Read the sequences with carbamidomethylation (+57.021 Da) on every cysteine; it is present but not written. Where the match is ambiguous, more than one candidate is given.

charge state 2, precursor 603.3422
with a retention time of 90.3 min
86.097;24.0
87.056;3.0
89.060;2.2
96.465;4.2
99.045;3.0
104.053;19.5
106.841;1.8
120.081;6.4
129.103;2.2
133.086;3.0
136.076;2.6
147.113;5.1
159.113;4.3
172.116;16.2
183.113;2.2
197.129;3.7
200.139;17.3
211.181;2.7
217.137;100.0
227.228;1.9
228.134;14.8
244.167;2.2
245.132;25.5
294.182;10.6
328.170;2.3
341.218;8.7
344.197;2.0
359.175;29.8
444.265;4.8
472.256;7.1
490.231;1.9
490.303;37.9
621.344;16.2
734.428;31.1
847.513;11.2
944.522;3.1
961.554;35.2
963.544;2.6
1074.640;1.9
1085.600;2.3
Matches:
1. MINILMPVFK - 99%
PTMs: none; Calculated monoisotopic mass: 1204.6712 Da; Mass error: -1.1 ppm; Bonds covered: 8 of 9; Observed mass: 1204.670 Da; Residues whose order the peaks leave open: P7-V8
Peak assignments: y1 (147.113); y2 (294.182); y4 (490.303); y5 (621.344); y6 (734.428); y7 (847.513); y8 (961.554); y9 (1074.640); b2 (245.132); b3 (359.175); b4 (472.256); y1-H2O (129.103); y8-NH3 (944.522); a2 (217.137); a4 (444.265); internal-PV (197.129); internal-IN-CO (200.139); internal-IN (228.134); internal-MPV (328.170); internal-INI (341.218); internal-PVF (344.197); imm. L/I (86.097); imm. N (87.056); imm. M (104.053); imm. F (120.081)

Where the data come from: Species listed for the study: Caenorhabditis briggsae and Pristionchus pacificus. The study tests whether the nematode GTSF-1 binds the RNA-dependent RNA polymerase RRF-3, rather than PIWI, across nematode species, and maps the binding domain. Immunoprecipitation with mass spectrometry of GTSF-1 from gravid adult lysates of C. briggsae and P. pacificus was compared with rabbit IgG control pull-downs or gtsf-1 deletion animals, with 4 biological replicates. Sample conditions: material: whole animals (gravid adults); genotype: wild type; treatment: IgG control (rabbit IgG); time: adult; extract: immunoprecipitation. Digest: trypsin. Instrument = Q Exactive Plus; fragmentation = HCD.